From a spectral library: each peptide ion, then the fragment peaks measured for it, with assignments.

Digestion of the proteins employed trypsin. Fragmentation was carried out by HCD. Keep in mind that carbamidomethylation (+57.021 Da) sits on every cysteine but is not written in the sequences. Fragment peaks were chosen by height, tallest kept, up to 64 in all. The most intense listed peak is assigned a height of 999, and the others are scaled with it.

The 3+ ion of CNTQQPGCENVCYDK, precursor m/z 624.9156
155.081/71 internal-PG,
172.107/88,
184.071/42,
186.123/41,
199.071/42,
227.730/91,
227.746/534,
230.059/91,
230.113/65 internal-TQ,
240.097/51,
244.092/57 internal-EN,
252.597/63,
258.053/72 b2-17,
261.110/53,
262.139/220 y2,
275.080/274 b2,
283.140/41 internal-QPG,
287.116/110,
290.080/42 internal-CE,
296.105/91,
315.111/114 internal-PGC,
316.626/122,
358.116/102 b3-18,
358.171/57 internal-TQQ,
359.100/51 b3-17,
365.151/44,
375.144/44,
376.127/217 b3,
393.154/111,
393.663/108,
402.175/54,
404.123/45 internal-CEN,
425.202/182 y3,
439.127/68 internal-CYD,
444.153/123 internal-PGCE,
469.148/57,
486.176/116 b4-18,
487.156/67 b4-17,
503.194/42 internal-CENV,
504.185/257 b4,
521.213/180,
544.212/58 y8^2,
558.195/102 internal-PGCEN,
585.232/404 y4,
597.206/48,
598.198/50,
612.738/67 y10-17^2,
614.233/97 b5-18,
615.218/167 b5-17,
619.242/61 prec-17^3,
621.248/999 y10^2,
632.244/680 b5,
644.754/56,
645.254/58,
657.263/57 internal-PGCENV,
684.300/131 y5,
769.293/49 b7-17,
786.318/52 b7,
798.342/246 y6,
909.373/44 y7-18,
927.384/282 y7,
1087.415/181 y8,
1144.437/131 y9,
1241.489/165 y10
Confidence: 99%